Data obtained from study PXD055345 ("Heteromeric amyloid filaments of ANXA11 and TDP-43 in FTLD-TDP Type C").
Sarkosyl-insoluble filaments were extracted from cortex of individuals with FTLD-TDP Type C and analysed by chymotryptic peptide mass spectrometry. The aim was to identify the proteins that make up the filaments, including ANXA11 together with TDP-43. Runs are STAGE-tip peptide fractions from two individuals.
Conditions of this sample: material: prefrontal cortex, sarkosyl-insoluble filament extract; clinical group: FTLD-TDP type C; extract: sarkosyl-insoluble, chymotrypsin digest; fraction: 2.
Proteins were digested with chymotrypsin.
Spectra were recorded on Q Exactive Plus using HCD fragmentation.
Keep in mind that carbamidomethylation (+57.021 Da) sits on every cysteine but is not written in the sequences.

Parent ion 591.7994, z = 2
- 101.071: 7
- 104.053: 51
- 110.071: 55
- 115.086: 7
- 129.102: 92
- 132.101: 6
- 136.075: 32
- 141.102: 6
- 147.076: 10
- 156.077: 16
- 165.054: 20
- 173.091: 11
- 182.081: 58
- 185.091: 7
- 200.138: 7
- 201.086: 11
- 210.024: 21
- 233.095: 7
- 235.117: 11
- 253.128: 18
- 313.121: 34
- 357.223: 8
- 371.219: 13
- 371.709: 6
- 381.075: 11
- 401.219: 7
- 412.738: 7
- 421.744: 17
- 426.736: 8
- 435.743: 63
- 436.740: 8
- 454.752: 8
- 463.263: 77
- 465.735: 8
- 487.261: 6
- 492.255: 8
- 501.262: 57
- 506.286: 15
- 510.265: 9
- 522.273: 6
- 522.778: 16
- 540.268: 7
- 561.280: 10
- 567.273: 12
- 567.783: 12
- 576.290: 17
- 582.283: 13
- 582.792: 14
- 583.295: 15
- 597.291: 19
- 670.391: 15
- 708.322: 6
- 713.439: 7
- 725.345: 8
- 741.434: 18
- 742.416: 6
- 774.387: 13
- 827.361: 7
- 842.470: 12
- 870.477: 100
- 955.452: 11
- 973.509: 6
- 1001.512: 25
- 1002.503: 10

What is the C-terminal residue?
That is tyrosine (Y).

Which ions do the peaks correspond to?
  182.081 y1
  313.121 y2
  827.361 y7
  955.452 y8
  670.391 b7
  741.434 b8
  371.219 b8^2
  870.477 b9
  435.743 b9^2
  1001.512 b10
  501.262 b10^2
  426.736 b9-H2O^2
  492.255 b10-H2O^2
  101.071 a2
  200.138 a3
  713.439 a8
  582.792 precursor-H2O^2
  583.295 precursor-NH3^2
  173.091 internal AE-CO
  201.086 internal AE
  104.053 M immonium
  136.075 Y immonium

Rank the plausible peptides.
AGVKRSAAEMY 0.99

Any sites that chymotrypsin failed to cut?
Missed cleavages: none.

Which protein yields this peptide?
Heterogeneous nuclear ribonucleoprotein C-like 1 (HNRNPCL1, O60812), residues 95 to 105; it is shared, with other genes numbering 3.

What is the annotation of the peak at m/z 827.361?
m/z 827.361, ion y7, the last 7 residues (RSAAEMY), charge 1+.